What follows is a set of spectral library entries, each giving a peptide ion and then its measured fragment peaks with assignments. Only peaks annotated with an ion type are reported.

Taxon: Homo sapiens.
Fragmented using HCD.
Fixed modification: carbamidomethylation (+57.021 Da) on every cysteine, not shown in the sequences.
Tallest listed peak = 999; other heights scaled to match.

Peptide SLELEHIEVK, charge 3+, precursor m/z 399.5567
110.072 71 immonium H
129.103 140 y1-18
130.087 121 y1-17
147.113 172 y1
173.129 999 a2
201.124 116 b2
215.140 245 int LE-28
223.156 19 int HI-28
225.124 29 int LE-18
228.172 23 y2-18
243.135 100 int LE
246.182 211 y2
249.099 33 int EH-18
251.151 24 int HI
267.110 41 int EH
313.188 70 y5^2
357.214 59 y3-18
362.184 47 int LEH-18
368.704 46 y6-18^2
375.225 61 y3
377.710 35 y6^2
380.194 96 int LEH
434.252 73 y7^2
479.264 34 int HIEV
488.310 96 y4
489.768 302 y8-18^2
498.774 80 y8^2
509.237 80 int ELEH
555.316 17 y9^2
625.369 129 y5
736.401 29 y6-18
754.412 117 y6
867.495 36 y7
Est. probability: 99%

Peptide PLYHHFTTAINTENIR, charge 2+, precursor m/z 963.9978
110.071 713 immonium H
120.081 36 immonium F
136.075 107 immonium Y
158.092 53 y1-17
175.119 292 y1
183.149 186 a2
211.144 344 b2
228.134 143 int IN
247.129 46 int HH-28
257.139 36 int HF-28
273.134 201 int YH-28
275.123 321 int HH
285.134 146 int HF
301.129 192 int YH
374.208 167 b3
402.246 140 y3
483.269 383 a4
511.266 505 b4
620.330 346 a5
632.334 61 y5
640.338 263 y11^2
648.324 391 b5
708.864 206 y12^2
746.378 132 y6
767.394 56 a6
768.392 59 y13-18^2
777.394 273 y13^2
795.393 122 b6
858.931 37 y14^2
859.452 225 y7
896.448 42 b7
930.493 176 y8
954.983 161 parent-18^2
955.493 224 parent-18^2 13C
1031.551 199 y9
1068.521 43 b9
1132.591 564 y10
1261.654 113 y11-18
1279.662 999 y11
1416.719 851 y12
Est. probability: 99%

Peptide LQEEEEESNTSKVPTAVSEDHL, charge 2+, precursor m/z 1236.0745
110.071 109 immonium H
214.156 27 a2
216.135 24 int SK
225.099 29 int DH-28
225.123 59 b2-17
241.082 93 int EE-18
242.149 236 b2
252.135 30 int PTA-18
253.094 44 int DH
258.109 39 int QE
259.092 103 int EE
269.160 223 y2
270.145 32 int PTA
353.183 28 b3-18
366.179 41 y3-18
369.214 44 int VPTA
370.123 118 int EEE-18
371.192 117 b3
384.186 137 y3
387.152 43 int QEE
388.134 92 int EEE
469.166 66 int SEDH
495.219 27 y4-18
500.234 85 b4
513.228 65 y4
516.195 47 int QEEE
517.178 38 int EEEE
582.253 54 y5-18
600.261 359 y5
611.271 33 b5-18
629.279 67 b5
699.329 124 y6
740.309 48 b6-18
758.321 68 b6
770.366 108 y7
871.414 53 y8
887.359 65 b7
936.445 31 b17^2
950.456 147 y9-18
968.466 999 y9
974.387 25 b8
1067.535 225 y10
1070.429 26 b9-18
1170.521 38 b21^2
1172.460 26 b10-17
1179.525 34 y21^2
1189.481 53 b10
1195.624 78 y11
1227.060 30 parent-18^2
1258.501 24 b11-18
1264.646 38 y12-18
1276.509 38 b11
1282.661 152 y12
1383.710 83 y13
1386.593 35 b12-18
1387.579 32 b12-17
1404.601 49 b12
1475.678 45 a13
1485.671 126 b13-18
1497.752 86 y14
1503.677 268 b13
1584.781 82 y15
1824.846 36 y17-18
1871.871 55 b17
1953.893 27 y18-18
Est. probability: 99%

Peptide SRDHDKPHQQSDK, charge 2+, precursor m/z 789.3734
129.103 81 y1-18
147.113 38 y1
227.114 111 b2-17
235.119 60 int PH
244.140 53 b2
349.172 65 y3
359.167 482 b3
363.176 43 int PHQ
459.222 49 y4-18
460.204 58 y4-17
477.231 119 y4
487.232 107 b8^2
496.227 147 b4
542.753 33 b9-17^2
551.263 56 b9^2
588.268 170 y5-17
594.231 45 b5-17
605.287 138 y5
611.253 999 b5
615.287 190 b10^2
650.296 35 b11-17^2
658.803 149 b11^2
693.293 64 int PHQQSD
707.315 45 b12-18^2
707.811 149 b12-17^2
716.321 569 b12^2
725.322 341 y6-17
739.348 566 b6
742.350 180 y6
780.369 441 parent-18^2
780.865 761 parent-17^2
821.394 57 y7-18
822.377 46 y7-17
839.401 500 y7
956.426 34 b8-17
967.493 289 y8
973.461 242 b8
1101.510 126 b9
1219.588 62 y10
Est. probability: 99%